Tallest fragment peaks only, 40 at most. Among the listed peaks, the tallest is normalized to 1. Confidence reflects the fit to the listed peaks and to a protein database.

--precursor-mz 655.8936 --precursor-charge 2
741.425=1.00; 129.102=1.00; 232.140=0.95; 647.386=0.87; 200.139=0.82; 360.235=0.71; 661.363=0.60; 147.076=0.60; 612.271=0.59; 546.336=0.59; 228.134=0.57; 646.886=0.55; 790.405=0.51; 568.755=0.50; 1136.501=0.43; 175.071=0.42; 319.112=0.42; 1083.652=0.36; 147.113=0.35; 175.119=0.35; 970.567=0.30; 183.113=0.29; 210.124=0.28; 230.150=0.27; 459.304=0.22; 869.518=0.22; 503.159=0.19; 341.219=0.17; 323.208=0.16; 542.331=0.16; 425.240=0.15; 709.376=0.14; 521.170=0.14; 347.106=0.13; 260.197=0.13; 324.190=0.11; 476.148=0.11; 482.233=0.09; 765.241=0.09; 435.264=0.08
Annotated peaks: y(1) +K at 147.11 | y(2) +I at 260.20 | y(6) at 741.43 | y(7) +K at 869.52 | y(7)++ at 435.26 | y(8) +T at 970.57 | y(9) +L at 1083.65 | y(9)++ at 542.33 | b(2) +QV at 228.13 | b(3) +L at 341.22 | y(1)-H2O at 129.10 | b(2)-H2O at 210.12 | b(3)-H2O at 323.21 | b(3)-NH3 at 324.19 | b(4)-NH3 at 425.24 | a(2) at 200.14 | p-H2O++ at 646.89 | p-NH3++ at 647.39 | internal-TK at 230.15 | internal-PQQQ at 482.23
Candidate: QVLTKPQQQIK
Chance of being right: 0.99
Modifications: none
Error: +0.7 ppm
Intensity explained: 49%
Bonds covered: 6 of 10
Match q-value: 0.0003
Observed mass: 1309.773 Da

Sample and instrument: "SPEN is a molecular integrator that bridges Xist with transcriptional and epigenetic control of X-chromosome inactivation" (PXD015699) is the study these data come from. The specimen is from Mus musculus. The sample: material: nuclear extract; extract: GFP-trap immunoprecipitate. Digestion: trypsin. The mass spectrometer used was Q Exactive HF-X, with HCD as the fragmentation method.